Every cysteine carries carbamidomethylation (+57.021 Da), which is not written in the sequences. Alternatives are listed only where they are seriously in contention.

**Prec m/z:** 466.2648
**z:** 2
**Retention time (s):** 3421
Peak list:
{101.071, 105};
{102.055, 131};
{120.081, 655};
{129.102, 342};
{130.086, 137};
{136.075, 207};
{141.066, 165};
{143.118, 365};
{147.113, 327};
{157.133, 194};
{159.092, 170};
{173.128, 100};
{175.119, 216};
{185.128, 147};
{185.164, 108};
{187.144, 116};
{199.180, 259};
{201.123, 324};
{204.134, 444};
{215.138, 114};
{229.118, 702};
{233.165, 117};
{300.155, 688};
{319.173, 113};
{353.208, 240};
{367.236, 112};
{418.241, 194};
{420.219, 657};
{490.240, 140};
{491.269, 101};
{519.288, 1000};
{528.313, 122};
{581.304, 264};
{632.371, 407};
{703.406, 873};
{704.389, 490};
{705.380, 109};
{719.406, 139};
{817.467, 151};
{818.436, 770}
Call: IDALVSTGR
Estimated probability: 0.99
Modified residues: none | Share of listed intensity explained: 50% | Cleavages seen: 6 of 8 | Residues whose order the peaks leave open: S6-G8
Peaks accounted for:
ion	m/z
y1	175.12
y4	420.22
y5	519.29
y6	632.37
y7	703.41
y8	818.44
b2	229.12
b3	300.16
a2	201.12
int. AL-CO	157.13
int. AL	185.13

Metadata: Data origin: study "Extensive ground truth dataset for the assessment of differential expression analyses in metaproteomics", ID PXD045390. The protease here was trypsin. Fragmentation: HCD; instrument: Orbitrap Exploris 480.